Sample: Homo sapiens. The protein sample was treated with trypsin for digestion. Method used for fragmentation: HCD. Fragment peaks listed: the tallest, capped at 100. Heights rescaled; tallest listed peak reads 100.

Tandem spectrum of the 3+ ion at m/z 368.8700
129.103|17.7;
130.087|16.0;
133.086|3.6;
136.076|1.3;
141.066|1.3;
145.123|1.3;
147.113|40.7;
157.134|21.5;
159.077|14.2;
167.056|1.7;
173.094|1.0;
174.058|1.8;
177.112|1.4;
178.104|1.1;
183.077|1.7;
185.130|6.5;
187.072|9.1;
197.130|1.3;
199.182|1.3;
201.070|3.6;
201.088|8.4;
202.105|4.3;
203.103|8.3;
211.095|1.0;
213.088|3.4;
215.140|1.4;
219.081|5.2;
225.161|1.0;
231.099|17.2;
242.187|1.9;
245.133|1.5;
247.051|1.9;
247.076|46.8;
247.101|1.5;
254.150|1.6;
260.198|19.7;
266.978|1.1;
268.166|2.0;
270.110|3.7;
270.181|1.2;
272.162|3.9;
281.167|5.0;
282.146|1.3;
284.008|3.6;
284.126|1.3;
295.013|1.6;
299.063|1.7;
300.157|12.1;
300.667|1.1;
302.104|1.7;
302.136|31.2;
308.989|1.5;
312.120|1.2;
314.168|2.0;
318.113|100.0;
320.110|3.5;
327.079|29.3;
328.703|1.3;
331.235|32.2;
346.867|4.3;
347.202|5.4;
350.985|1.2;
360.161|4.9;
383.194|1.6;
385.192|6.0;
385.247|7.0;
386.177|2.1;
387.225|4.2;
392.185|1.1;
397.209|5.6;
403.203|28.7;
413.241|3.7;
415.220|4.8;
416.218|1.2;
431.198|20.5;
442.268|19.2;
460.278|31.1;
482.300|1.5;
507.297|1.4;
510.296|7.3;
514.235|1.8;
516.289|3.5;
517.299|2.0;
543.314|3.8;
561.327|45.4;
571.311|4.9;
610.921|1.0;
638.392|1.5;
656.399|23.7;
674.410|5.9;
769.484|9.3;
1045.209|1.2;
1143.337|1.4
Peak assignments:
ion	m/z
y1 +K	147.11
y2 +I	260.20
y3 +A	331.24
y4 +E	460.28
y5 +T	561.33
y5++	281.17
y6 +L	674.41
b2 +MD	247.08
b3 +A	318.11
b4 +I	431.20
y1-H2O	129.10
y1-NH3	130.09
y2-H2O	242.19
y4-H2O	442.27
y5-H2O	543.31
y5-H2O++	272.16
y6-H2O	656.40
y6-H2O++	328.70
y7-H2O	769.48
y7-H2O++	385.25
a2	219.08
a4	403.20
internal-AI-CO	157.13
internal-DA-CO	159.08
internal-EA-CO	173.09
internal-EA-H2O	183.08
internal-AI	185.13
internal-DA	187.07
internal-LT-H2O	197.13
internal-EA	201.09
internal-TE-CO	203.10
internal-TE-H2O	213.09
internal-LT	215.14
internal-TE	231.10
internal-TEA-H2O	284.13
internal-DAI	300.16
internal-TEA	302.14
internal-DAIL	413.24
internal-LTEA	415.22
Top candidate: MDAILTEAIK [90%]
Modified residues: none | Chemical formula: C48H85N11O16S | Precursor error: -1.3 ppm | Share of listed intensity explained: 80%